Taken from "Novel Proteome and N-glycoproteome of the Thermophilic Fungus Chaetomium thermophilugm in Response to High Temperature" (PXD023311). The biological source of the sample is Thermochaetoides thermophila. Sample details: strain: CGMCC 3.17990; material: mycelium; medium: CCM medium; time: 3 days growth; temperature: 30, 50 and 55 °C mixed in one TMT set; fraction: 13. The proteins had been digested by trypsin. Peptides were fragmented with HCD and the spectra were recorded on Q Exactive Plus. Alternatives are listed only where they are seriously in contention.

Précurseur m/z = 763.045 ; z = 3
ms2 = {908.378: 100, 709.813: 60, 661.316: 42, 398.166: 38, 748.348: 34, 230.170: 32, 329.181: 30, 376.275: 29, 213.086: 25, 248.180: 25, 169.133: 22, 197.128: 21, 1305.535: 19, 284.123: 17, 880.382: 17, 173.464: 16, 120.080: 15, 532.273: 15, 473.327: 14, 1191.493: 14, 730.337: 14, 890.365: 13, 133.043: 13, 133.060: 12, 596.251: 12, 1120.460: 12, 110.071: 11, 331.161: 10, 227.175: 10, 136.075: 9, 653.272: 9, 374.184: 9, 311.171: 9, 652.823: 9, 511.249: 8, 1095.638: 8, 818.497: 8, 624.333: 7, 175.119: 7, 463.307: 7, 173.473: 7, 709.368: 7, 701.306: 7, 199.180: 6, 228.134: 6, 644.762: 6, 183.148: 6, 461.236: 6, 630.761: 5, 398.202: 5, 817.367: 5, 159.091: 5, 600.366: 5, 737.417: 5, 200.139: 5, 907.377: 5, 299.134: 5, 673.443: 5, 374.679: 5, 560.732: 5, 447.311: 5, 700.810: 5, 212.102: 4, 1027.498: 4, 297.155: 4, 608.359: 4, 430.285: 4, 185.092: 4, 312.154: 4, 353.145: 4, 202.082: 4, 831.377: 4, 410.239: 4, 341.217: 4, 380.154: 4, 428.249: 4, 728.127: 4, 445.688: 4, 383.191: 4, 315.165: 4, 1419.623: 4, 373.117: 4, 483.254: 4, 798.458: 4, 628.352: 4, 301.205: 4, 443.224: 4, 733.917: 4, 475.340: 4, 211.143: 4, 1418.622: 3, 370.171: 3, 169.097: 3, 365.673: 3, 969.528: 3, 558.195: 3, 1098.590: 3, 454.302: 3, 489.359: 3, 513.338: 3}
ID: (tmt)-AC(cam)AESC(cam)PDANILIISNPVN
Posterior probability: 0.99
PTMs: a TMT 6/10/11-plex tag on the N-terminus, carbamidomethylation on C2 and carbamidomethylation on C6 | Elemental formula: C93[13C]4H160N25[15N]O33S2 | Theoretical neutral mass: 2286.1187 Da | Explained intensity: 48% | Cleavages seen: 13 of 18 | Precursor neutral mass: 2286.113 Da | Peptide ends: one end was not made by the enzyme | Residues the ladder does not order: P7-D8, L12-S15, P17-V18
Fragment matches: 133.043 (imm. C(cam)) | 133.060 (y1) | 230.170 (tag ion) | 284.123 (internal PDA) | 297.155 (internal ISN-H2O) | 299.134 (internal SNP) | 301.205 (b1) | 311.171 (y3-H2O) | 312.154 (y3-NH3) | 315.165 (internal ISN) | 329.181 (y3) | 341.217 (internal NIL) | 373.117 (internal C(cam)PD) | 398.166 (internal PDAN) | 398.202 (internal SNPV) | 428.249 (internal IISN) | 443.224 (y4) | 454.302 (internal NILI) | 461.236 (b2) | 511.249 (internal PDANI) | 532.273 (b3) | 624.333 (internal PDANIL) | 661.316 (b4) | 730.337 (b5-H2O) | 748.348 (b5) | 880.382 (a6) | 890.365 (b6-H2O) | 908.378 (b6) | 1120.460 (b8) | 1191.493 (b9) | 1305.535 (b10) | 1418.622 (b11) | 1419.623 (b11 13C)